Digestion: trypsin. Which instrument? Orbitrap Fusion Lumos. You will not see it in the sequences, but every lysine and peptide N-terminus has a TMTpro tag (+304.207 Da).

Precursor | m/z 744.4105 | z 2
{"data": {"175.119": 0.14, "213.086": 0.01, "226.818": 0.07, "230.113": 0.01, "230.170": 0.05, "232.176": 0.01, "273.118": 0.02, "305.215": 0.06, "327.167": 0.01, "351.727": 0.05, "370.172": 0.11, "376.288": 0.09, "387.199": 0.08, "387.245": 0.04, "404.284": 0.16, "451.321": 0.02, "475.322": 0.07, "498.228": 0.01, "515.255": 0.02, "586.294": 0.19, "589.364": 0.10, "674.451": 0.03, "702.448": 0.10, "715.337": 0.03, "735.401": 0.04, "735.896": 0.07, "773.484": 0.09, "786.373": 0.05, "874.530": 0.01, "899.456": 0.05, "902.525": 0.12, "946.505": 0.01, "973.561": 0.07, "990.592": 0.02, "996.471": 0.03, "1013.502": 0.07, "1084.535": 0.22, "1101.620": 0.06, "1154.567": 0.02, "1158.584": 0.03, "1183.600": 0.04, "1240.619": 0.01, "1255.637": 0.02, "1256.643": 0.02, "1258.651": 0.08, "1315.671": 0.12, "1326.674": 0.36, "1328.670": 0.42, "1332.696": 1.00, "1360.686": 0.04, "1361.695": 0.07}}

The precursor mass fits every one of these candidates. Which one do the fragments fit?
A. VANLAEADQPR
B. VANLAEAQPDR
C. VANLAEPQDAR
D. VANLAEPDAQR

Candidate B, VANLAEAQPDR.

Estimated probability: 99%
Annotation: 175.119 [y1], 213.086 [int(PD)], 273.118 [y2-NH3], 305.215 [cleaved tag], 370.172 [y3-NH3], 376.288 [a1], 387.199 [y3], 404.284 [b1], 475.322 [b2], 498.228 [y4-NH3], 515.255 [y4], 586.294 [y5], 589.364 [b3], 674.451 [a4], 702.448 [b4], 715.337 [y6], 735.401 [precursor-H2O^2], 735.896 [precursor-NH3^2], 773.484 [b5], 786.373 [y7], 874.530 [a6], 899.456 [y8], 902.525 [b6], 973.561 [b7], 996.471 [y9-NH3], 1013.502 [y9], 1084.535 [y10], 1101.620 [b8]